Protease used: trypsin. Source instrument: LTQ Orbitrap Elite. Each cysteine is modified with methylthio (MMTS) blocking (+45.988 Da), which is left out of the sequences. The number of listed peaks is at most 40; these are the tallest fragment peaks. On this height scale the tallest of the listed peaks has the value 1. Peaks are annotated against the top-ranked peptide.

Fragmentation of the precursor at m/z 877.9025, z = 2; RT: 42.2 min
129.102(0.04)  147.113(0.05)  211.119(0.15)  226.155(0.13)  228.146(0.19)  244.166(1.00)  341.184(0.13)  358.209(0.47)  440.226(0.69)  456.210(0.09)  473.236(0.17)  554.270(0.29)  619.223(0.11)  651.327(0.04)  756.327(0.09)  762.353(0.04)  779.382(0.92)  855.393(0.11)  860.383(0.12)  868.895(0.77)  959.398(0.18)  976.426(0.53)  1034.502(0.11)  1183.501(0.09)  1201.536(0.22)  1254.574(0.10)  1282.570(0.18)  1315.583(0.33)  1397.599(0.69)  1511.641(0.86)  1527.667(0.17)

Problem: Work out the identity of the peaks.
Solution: 147.113 -> y1 +K; 244.166 -> y2 +P; 358.209 -> y3 +N; 473.236 -> y4 +D; 976.426 -> y9; 1201.536 -> y11 +PQ; 1315.583 -> y12 +N; 1527.667 -> y14 +PD; 228.146 -> b2 +AR; 440.226 -> b4 +PD; 554.270 -> b5 +N; 651.327 -> b6 +P; 779.382 -> b7 +Q; 1034.502 -> b10 +PGT; 1183.501 -> b11 +C; 1282.570 -> b12 +V; 1397.599 -> b13 +D; 1511.641 -> b14 +N; 756.327 -> b14(2+); 129.102 -> y1-18; 226.155 -> y2-18; 341.184 -> y3-17; 456.210 -> y4-17; 959.398 -> y9-17; 211.119 -> b2-17; 762.353 -> b7-17; 1254.574 -> a12; 868.895 -> precursor-18(2+); 619.223 -> internal-PGTCVD

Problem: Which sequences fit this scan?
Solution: ARPDNPQPGTCVDNPK
Estimated probability: 99%